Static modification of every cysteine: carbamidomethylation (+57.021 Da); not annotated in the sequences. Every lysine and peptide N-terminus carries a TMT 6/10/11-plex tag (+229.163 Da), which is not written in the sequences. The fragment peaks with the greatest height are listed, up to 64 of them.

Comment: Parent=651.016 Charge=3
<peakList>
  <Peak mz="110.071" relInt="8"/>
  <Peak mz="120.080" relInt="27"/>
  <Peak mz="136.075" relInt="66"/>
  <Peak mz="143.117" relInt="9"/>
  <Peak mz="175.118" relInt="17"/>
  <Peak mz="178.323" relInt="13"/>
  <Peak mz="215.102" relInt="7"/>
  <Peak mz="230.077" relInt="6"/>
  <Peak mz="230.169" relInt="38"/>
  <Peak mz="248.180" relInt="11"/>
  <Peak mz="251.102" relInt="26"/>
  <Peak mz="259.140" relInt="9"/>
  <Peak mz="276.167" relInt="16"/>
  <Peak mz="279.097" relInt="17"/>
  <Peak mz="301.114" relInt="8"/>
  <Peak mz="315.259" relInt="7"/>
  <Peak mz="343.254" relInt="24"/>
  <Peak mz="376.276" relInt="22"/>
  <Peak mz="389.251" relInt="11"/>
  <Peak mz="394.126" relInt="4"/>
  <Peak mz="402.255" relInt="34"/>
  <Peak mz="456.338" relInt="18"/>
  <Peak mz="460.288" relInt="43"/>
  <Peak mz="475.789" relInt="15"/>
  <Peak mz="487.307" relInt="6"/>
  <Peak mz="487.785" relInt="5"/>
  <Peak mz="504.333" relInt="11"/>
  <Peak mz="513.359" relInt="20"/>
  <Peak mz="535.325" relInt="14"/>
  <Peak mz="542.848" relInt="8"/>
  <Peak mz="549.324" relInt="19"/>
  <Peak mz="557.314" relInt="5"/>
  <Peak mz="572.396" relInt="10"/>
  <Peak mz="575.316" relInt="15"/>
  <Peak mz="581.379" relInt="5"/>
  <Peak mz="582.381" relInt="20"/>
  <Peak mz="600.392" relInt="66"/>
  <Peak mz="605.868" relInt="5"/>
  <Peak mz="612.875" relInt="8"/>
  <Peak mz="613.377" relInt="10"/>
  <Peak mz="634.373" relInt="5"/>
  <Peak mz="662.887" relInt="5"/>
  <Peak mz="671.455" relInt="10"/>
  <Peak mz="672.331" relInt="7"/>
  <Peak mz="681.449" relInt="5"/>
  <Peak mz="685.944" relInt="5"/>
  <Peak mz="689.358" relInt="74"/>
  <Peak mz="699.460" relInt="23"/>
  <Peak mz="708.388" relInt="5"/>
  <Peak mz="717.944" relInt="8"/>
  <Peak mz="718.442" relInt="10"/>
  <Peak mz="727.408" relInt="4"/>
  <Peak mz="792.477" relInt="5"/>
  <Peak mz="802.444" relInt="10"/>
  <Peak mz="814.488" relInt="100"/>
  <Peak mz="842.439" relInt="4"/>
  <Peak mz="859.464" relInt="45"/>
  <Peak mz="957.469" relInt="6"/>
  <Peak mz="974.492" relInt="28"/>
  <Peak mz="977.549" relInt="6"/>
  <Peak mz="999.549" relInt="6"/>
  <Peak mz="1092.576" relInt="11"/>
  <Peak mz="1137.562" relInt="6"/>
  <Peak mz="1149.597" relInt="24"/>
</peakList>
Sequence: LLGSVDYDGINDAITR (prob. 0.99)
Mods: only the fixed ones
Calculated monoisotopic mass: 1950.0261 Da
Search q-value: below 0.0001
Stretches of unproven order: none
Interpreted peaks:
136.075  Y immonium
175.118  y(1)
215.102  internal VD
230.077  internal ND
230.169  intact tag
251.102  internal DY-CO
259.140  y(2)-NH3
276.167  y(2)
279.097  internal DY
301.114  internal NDA
315.259  a(1)
343.254  b(1)
389.251  y(3)
394.126  internal DYD
456.338  b(2)
460.288  y(4)
513.359  b(3)
572.396  a(4)
575.316  y(5)
582.381  b(4)-H2O
600.392  b(4)
672.331  y(6)-NH3
681.449  b(5)-H2O
689.358  y(6)
699.460  b(5)
802.444  y(7)
814.488  b(6)
842.439  y(8)-NH3
859.464  y(8)
957.469  y(9)-NH3
974.492  y(9)
977.549  b(7)
1092.576  b(8)
1137.562  y(10)
1149.597  b(9)

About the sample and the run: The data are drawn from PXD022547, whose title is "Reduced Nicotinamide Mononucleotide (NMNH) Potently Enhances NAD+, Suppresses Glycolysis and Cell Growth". Source organism: Homo sapiens. Conditions of this sample: material: cultured cells. The proteins underwent trypsin digestion. The spectra come from Orbitrap Fusion Lumos, and fragmentation was by HCD.